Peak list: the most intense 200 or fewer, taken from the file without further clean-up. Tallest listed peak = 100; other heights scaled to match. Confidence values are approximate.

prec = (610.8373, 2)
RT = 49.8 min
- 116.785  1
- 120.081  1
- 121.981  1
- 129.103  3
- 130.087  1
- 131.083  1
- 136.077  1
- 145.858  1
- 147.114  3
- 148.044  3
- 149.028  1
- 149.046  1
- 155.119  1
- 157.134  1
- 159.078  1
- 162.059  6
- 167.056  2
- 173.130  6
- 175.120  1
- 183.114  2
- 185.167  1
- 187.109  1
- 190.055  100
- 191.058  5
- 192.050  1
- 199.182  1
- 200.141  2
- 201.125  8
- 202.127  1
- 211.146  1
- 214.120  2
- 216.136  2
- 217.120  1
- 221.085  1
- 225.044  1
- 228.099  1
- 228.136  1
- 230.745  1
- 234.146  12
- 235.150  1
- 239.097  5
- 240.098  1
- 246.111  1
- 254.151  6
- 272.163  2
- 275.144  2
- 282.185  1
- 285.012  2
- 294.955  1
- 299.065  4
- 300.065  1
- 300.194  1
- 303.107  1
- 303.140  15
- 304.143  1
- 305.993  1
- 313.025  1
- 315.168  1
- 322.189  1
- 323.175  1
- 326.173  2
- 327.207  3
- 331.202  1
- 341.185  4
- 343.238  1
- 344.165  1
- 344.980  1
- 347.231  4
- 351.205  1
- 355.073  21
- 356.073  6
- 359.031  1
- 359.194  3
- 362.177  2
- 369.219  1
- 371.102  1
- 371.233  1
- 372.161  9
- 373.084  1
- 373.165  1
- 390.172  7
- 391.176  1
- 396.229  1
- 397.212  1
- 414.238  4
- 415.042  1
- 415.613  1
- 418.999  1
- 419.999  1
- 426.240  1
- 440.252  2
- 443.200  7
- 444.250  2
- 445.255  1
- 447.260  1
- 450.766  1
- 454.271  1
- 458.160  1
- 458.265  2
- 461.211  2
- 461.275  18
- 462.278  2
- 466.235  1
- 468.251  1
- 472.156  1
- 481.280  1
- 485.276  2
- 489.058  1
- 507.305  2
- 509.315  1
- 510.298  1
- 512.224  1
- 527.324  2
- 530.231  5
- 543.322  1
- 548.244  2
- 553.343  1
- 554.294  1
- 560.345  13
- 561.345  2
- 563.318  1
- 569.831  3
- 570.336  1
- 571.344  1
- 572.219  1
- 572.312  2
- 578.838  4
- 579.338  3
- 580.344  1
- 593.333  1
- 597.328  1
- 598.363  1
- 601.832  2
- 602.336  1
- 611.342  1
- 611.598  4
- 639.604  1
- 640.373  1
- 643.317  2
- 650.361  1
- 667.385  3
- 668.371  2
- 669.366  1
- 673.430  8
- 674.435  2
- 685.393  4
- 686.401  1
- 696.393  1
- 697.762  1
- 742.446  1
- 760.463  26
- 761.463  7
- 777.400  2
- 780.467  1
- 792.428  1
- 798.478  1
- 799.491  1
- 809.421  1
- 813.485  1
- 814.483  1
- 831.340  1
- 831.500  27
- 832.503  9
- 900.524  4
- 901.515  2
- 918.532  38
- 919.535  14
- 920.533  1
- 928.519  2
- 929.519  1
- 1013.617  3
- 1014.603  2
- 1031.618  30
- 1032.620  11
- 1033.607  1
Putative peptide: (+42.01)-M(+15.99)LSASLVNISK (confidence 99%)
Chemical formula: C52H93N13O18S
Precursor mass error: +9.7 ppm
Matched intensity: 78%
Precursor neutral mass: 1219.660 Da
Residues whose order the peaks leave open: none
Fragment annotation: y1-H2O 129.103 | y1-NH3 130.087 | int. SA-CO 131.083 | y1 147.114 | int. SA 159.078 | a1 162.059 | int. LS-CO 173.130 | int. LS-H2O 183.114 | b1 190.055 | b1 isotope 191.058 | int. NI-CO 200.141 | int. LS 201.125 | int. LS isotope 202.127 | int. VN 214.120 | y2-H2O 216.136 | y2-NH3 217.120 | int. SAS-H2O 228.099 | int. NI 228.136 | y2 234.146 | y2 isotope 235.150 | int. SAS 246.111 | y5-NH3++ 272.163 | a2 275.144 | int. SLV-H2O 282.185 | int. SLV 300.194 | b2 303.140 | b2 isotope 304.143 | int. NIS 315.168 | b3-CH4SO 326.173 | int. LVN 327.207 | y3 347.231 | int. LSAS 359.194 | a3 362.177 | int. ASLV 371.233 | b3-H2O 372.161 | b3-H2O isotope 373.165 | b3 390.172 | b3 isotope 391.176 | b4-CH4SO 397.212 | int. SLVN 414.238 | b4-H2O 443.200 | y4-NH3 444.250 | y4-NH3 isotope 445.255 | y9-H2O++ 450.766 | b4 461.211 | y4 461.275 | y4 isotope 462.278 | y10-H2O++ 507.305 | b5-H2O 530.231 | y5-NH3 543.322 | b5 548.244 | y5 560.345 | y5 isotope 561.345 | precursor-CH4SO++ 578.838 | precursor-CH4SO++ isotope 579.338 | b6-CH4SO 597.328 | precursor-H2O++ 601.832 | precursor-H2O++ isotope 602.336 | b6-H2O 643.317 | y6 673.430 | y6 isotope 674.435 | b7-CH4SO 696.393 | y7-H2O 742.446 | y7 760.463 | y7 isotope 761.463 | y8-H2O 813.485 | y8 831.500 | y8 isotope 832.503 | y9-H2O 900.524 | y9-NH3 901.515 | y9 918.532 | y9 isotope 919.535 | y9 2nd isotope 920.533 | y10 1031.618 | y10 isotope 1032.620

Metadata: Derived from Homo sapiens. MS/MS fragmentation: HCD.